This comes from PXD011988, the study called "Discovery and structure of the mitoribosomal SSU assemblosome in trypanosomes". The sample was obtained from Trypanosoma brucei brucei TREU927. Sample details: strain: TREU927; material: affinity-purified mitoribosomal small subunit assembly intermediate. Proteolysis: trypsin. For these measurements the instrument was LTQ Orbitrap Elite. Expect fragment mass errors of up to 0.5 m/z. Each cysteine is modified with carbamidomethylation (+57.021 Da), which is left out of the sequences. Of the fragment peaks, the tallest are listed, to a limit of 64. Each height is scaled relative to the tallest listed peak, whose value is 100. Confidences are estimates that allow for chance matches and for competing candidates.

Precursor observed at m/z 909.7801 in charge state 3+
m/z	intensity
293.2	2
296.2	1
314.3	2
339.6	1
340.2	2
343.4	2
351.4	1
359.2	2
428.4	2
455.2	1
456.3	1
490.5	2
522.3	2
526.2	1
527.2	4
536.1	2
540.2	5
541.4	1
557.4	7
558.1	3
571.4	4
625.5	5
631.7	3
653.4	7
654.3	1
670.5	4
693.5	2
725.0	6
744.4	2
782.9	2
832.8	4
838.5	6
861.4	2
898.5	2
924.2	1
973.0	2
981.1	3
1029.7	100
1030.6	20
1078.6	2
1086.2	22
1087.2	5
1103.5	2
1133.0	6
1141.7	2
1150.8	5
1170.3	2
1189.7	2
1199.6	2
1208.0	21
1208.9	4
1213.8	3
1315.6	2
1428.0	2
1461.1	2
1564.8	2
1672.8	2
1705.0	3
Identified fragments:
  631.7 y5
  981.1 y16 2+
  1029.7 y17 2+
  1086.2 y18 2+
  1150.8 y19 2+
  1208.0 y20 2+
  314.3 b3
  557.4 b5
  670.5 b6
  1705.0 b14
  653.4 b6-NH3
  654.3 b6-NH3 isotope
First choice: DVVNELPNPWYDYVAHALPFPDR
Reliability: 90%
Chemical formula: C128H179N31O36
Monoisotopic mass: 2726.3129 Da
Explained intensity: 58%
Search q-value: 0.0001
Observed mass: 2726.318 Da
Order not fixed by the main ion series: D1-V3, N8-V14, A15-L18, P19-R23